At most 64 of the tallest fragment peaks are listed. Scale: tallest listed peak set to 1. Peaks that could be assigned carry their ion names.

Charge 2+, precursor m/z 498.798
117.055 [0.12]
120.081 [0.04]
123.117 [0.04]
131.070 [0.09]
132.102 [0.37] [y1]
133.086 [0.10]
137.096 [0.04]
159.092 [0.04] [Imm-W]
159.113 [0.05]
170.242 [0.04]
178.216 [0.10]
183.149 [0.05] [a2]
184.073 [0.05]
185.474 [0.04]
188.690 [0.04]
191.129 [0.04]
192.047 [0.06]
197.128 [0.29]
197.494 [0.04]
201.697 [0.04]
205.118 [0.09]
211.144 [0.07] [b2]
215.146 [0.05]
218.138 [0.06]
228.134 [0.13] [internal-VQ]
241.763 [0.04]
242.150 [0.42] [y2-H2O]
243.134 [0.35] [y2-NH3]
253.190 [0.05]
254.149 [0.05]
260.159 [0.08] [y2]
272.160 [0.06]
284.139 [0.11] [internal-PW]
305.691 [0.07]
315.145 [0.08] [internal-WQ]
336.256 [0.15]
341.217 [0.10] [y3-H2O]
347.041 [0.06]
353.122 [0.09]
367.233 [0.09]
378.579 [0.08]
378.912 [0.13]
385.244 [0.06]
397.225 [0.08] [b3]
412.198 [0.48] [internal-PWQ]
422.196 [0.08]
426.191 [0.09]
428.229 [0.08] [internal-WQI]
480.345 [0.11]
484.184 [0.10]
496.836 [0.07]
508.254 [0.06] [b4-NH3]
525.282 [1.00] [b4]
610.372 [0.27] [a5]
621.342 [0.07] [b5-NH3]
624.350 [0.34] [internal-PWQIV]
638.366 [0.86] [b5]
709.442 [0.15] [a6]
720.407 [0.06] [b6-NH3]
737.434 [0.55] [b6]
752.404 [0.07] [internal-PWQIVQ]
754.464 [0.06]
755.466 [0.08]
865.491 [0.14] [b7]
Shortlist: {"LPWQIVQI": "firm, 98%"}
Elemental formula: C49H77N11O11
Calculated mass: 995.5804 Da
Intensity explained: 67%
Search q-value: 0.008
Protein: DNA polymerase epsilon catalytic subunit A (POLE, Q07864)
Neutral mass: 995.581 Da
Order taken from the database: L1-P2

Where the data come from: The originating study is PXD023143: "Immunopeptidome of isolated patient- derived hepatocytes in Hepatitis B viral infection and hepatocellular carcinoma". Origin (species): Homo sapiens. Sample conditions: extract: HLA-I bound peptides (immunoprecipitation). Digestion enzyme: none used. Instrument and fragmentation method: Orbitrap Fusion Lumos, HCD.